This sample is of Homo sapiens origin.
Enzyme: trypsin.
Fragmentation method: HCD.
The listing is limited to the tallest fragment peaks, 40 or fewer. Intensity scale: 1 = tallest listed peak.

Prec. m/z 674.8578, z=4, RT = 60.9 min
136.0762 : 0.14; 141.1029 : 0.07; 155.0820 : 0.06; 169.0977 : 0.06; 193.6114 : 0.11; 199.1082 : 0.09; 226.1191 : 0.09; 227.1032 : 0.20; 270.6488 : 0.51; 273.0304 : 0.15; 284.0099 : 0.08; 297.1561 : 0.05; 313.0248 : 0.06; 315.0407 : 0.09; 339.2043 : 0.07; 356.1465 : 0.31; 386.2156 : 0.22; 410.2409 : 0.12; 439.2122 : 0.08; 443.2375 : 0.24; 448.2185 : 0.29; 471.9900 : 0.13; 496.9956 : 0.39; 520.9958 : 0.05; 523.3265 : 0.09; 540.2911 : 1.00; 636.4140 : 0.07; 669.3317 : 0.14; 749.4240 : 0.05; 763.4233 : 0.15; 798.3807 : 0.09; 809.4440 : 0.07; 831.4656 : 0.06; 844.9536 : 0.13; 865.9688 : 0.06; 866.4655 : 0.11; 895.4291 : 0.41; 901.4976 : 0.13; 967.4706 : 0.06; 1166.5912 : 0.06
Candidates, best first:
* APQLLLQTALAHMHYLPEEPGPGGR (almost certain, 99%)
Mods: none
Molecular formula: C121H190N34O34S
Matched intensity: 78%
Protein: Autophagy-related protein 9B (ATG9B, Q674R7)
Position in protein: 585-609
Organism: Homo sapiens
Residues the ladder does not order: A1-P2, Q7-H14, P22-R25
Assignments: 540.29 y6, 270.65 y6^2, 895.43 y9, 356.15 int PEE, 448.22 y9^2, 443.24 y5, 386.22 y4, 227.10 int PE, 763.42 b14^2, 669.33 y7, 136.08 imm. Y, 844.95 b15^2, 901.50 b16^2, 410.24 b4, 193.61 y4^2, 523.33 b5, 798.38 y8, 226.12 int PQ, 199.11 int PE-28, 439.21 y9-18^2, 339.20 int PQL, 141.10 a2, 636.41 b6, 155.08 int PG, 169.10 b2, 297.16 b3